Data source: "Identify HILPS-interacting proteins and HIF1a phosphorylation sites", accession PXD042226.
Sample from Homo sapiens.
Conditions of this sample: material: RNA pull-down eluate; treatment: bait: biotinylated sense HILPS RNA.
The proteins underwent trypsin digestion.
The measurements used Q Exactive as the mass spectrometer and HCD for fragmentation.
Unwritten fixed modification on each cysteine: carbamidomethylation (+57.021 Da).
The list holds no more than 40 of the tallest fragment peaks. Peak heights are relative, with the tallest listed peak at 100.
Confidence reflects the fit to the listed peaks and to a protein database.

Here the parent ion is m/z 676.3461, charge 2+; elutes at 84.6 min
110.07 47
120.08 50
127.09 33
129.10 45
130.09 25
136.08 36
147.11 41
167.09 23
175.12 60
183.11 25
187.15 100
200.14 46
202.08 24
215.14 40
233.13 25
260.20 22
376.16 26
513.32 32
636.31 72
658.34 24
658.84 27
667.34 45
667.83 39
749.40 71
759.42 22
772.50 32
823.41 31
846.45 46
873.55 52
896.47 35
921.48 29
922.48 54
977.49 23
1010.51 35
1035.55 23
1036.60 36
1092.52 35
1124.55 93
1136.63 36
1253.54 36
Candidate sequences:
- QVNNFLTSSWR 99%
Chemical formula: C60H90N18O18
Error: +7.1 ppm
Backbone bonds with an ion: 6 of 10
From protein: Cullin-7 (CUL7, Q14999)
Protein's organism: Homo sapiens
Residues the ladder does not order: Q1-V2, T7-W10
Peak annotations: Imm-F (120.08) | y1 (175.12) | a2 (200.14) | y5 (636.31) | precursor-H2O^2 (667.34) | precursor-NH3^2 (667.83) | y6 (749.40) | y7 (896.47) | y8 (1010.51) | y9 (1124.55)